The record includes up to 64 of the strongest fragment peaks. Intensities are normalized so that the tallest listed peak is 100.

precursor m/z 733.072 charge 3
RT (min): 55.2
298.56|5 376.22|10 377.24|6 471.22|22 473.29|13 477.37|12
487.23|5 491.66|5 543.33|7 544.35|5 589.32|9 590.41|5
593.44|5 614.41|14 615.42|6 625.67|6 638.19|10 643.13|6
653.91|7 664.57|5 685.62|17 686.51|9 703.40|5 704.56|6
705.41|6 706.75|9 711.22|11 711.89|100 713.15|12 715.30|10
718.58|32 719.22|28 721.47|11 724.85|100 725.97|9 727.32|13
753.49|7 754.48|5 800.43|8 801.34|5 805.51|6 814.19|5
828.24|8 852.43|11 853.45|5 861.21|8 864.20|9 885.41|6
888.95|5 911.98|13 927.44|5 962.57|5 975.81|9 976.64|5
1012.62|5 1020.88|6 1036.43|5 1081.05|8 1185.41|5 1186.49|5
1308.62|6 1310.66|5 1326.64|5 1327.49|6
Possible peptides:
- (+229.16)-ALQ(+0.98)PIVSEEEWAHTK(+229.16) - 0.95
Mods: a TMT 6/10/11-plex tag on the N-terminus, deamidation on Q3 and a TMT 6/10/11-plex tag on K15 | Calculated mass: 2196.1832 Da | Cleavages seen: 7 of 14 | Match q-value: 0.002 | Protein: Carnitine O-acetyltransferase (Crat, P47934) | Measured neutral mass: 2196.194 Da
Explained peaks: 685.62 is y4, 614.41 is y3, 727.32 is prec-H2O^3+, 477.37 is y2, 376.22 is y1, 686.51 is y4 isotope, 828.24 is y12^2+, 861.21 is b13^2+, 543.33 is b3, 753.49 is b5, 615.42 is y3 isotope, 1326.64 is b10

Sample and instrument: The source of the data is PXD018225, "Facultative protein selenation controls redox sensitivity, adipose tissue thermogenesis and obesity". Derived from Mus musculus. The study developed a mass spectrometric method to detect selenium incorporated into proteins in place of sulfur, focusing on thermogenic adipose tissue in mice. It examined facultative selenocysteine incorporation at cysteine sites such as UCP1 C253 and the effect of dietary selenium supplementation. Peptides were produced with trypsin as the protease. Mass spectrometer: LTQ Orbitrap Velos. Fragmentation method: CID. Fragments were measured at unit resolution, so match them within 0.5 m/z.